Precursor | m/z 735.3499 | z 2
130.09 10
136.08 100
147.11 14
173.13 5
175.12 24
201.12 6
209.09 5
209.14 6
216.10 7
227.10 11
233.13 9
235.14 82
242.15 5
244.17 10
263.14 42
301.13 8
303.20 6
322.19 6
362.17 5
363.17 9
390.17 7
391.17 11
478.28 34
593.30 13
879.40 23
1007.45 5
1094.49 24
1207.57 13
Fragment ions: 175.12 is y(1) | 322.19 is y(2) | 478.28 is y(4) | 593.30 is y(5) | 879.40 is y(8) | 1007.45 is y(9) | 1094.49 is y(10) | 1207.57 is y(11) | 263.14 is b(2) | 235.14 is a(2) | 173.13 is internal IS-CO | 201.12 is internal IS | 216.10 is internal SQ | 136.08 is immonium Y
Match: YVISQGNDDGVFR
Estimated confidence: 0.90
Theoretical neutral mass: 1468.6947 Da
Precursor error: -6.4 ppm
Intensity explained: 77%
Backbone bonds with an ion: 8 of 12
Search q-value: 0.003
Taxon: Equus caballus
Observed mass: 1468.685 Da
Order not shown by the fragments: Y1-V2, G6-D8, G10-V11

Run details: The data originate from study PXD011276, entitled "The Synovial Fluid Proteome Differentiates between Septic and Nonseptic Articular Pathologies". The sample derives from Equus caballus. The study profiles the equine synovial fluid proteome to find protein markers that separate septic from non-septic joint disease, and osteoarthritis from osteochondrosis. Synovial fluid from clinically diagnosed horses and from healthy abattoir joints was compared by label-free quantitative proteomics. The runs here cover the healthy, osteoarthritis and osteochondrosis groups. Sample details: material: synovial fluid; health: osteoarthritis; extract: ProteoMiner low-abundance protein enrichment, on-bead tryptic digest. The peptides result from digestion with trypsin. MS used: Q Exactive.